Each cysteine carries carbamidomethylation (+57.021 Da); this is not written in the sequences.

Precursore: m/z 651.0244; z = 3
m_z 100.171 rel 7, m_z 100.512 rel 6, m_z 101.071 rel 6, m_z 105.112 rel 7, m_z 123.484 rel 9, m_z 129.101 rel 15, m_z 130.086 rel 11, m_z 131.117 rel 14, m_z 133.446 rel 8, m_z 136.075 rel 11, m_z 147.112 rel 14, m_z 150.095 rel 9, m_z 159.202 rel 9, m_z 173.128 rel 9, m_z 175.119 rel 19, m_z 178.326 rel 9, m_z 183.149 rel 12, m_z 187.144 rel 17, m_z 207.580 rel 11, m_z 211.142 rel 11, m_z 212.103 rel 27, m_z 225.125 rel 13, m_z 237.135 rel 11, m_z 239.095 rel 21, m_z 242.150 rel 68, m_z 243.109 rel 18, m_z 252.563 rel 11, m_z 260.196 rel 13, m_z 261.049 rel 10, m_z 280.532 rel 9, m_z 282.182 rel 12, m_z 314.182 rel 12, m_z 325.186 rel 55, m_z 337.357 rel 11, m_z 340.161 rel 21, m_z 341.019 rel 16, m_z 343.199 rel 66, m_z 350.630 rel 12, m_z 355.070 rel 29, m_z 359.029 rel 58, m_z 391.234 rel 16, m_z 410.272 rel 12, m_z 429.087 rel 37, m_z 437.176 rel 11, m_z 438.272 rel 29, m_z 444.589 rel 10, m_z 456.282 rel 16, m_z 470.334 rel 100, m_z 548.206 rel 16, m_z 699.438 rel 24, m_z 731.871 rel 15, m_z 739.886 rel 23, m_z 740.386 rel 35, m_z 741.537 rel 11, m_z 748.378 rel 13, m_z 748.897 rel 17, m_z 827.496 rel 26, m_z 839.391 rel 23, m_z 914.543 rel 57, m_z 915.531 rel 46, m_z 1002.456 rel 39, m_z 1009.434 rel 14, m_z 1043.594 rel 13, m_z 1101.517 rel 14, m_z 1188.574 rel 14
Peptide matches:
1) IQTLPNQNQSQTQPLLK - firm
Modified residues: none
Chemical formula: C84H143N25O28
Cleavages seen: 10 of 16
Protein: Cell division cycle and apoptosis regulator protein 1 (CCAR1, Q8IX12)
Protein positions: 205-221
Organism: Homo sapiens
Neutral mass: 1950.051 Da
Order not fixed by the main ion series: I1-Q2, P5-Q9, T12-Q13
Explained peaks:
147.112 → y1
260.196 → y2
187.144 → y3++
470.334 → y4
699.438 → y6
827.496 → y7
914.543 → y8
242.150 → b2
343.199 → b3
456.282 → b4
129.101 → y1-H2O
130.086 → y1-NH3
739.886 → y13-NH3++
225.125 → b2-NH3
325.186 → b3-H2O
438.272 → b4-H2O
340.161 → internal PNQ
101.071 → imm. Q
740.386 → y13-NH3++ 13C

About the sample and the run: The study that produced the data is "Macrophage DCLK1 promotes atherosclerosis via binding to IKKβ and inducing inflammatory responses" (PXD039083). Sample origin: Homo sapiens. Recorded for this sample: strain: HEK293T; material: cell lysate immunoprecipitate; genotype: Flag-DCLK1 overexpression; extract: co-immunoprecipitation. The proteins underwent trypsin digestion. Spectra were acquired by HCD fragmentation; the instrument was Q Exactive Plus.